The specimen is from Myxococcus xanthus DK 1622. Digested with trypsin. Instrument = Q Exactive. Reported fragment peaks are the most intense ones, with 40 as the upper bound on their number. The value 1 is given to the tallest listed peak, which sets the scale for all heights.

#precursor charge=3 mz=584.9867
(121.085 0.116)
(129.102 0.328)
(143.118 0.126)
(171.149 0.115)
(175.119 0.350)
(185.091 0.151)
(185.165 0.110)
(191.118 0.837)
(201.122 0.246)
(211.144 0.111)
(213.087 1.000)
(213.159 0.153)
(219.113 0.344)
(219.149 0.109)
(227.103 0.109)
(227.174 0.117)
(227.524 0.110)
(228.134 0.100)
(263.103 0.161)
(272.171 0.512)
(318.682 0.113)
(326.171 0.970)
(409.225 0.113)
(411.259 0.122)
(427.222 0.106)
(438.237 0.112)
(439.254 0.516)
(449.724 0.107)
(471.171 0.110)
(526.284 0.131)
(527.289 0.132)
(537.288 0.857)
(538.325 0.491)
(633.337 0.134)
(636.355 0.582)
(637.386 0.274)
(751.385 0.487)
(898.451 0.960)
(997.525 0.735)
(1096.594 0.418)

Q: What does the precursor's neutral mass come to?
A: It is 1751.938 Da, since (m/z − 1.00728) × 3 gives that value.

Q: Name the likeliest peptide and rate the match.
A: FAPDLLVVFDVGAHPR
Assignment confidence: confident, 99%
Other candidates: nothing close

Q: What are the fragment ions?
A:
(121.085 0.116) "n/a"
(129.102 0.328) "n/a"
(143.118 0.126) "n/a"
(171.149 0.115) "n/a"
(175.119 0.350) "y1"
(185.091 0.151) "internal PD-CO"
(185.165 0.110) "internal LV-CO"
(191.118 0.837) "a2"
(201.122 0.246) "n/a"
(211.144 0.111) "n/a"
(213.087 1.000) "internal PD"
(213.159 0.153) "internal LV"
(219.113 0.344) "b2"
(219.149 0.109) "n/a"
(227.103 0.109) "n/a"
(227.174 0.117) "internal LL"
(227.524 0.110) "n/a"
(228.134 0.100) "internal VGA"
(263.103 0.161) "internal FD"
(272.171 0.512) "y2"
(318.682 0.113) "y6²⁺"
(326.171 0.970) "internal PDL"
(409.225 0.113) "y3"
(411.259 0.122) "n/a"
(427.222 0.106) "n/a"
(438.237 0.112) "n/a"
(439.254 0.516) "internal PDLL"
(449.724 0.107) "y8²⁺"
(471.171 0.110) "n/a"
(526.284 0.131) "n/a"
(527.289 0.132) "n/a"
(537.288 0.857) "y5"
(538.325 0.491) "internal PDLLV"
(633.337 0.134) "n/a"
(636.355 0.582) "y6"
(637.386 0.274) "internal PDLLVV"
(751.385 0.487) "y7"
(898.451 0.960) "y8"
(997.525 0.735) "y9"
(1096.594 0.418) "y10"

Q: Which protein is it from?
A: Putative restriction endonuclease domain-containing protein (MXAN_1198, Q1DD16), residues 91 to 106.

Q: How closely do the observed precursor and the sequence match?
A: With a calculated m/z of 584.9859, the error comes to +1.4 ppm.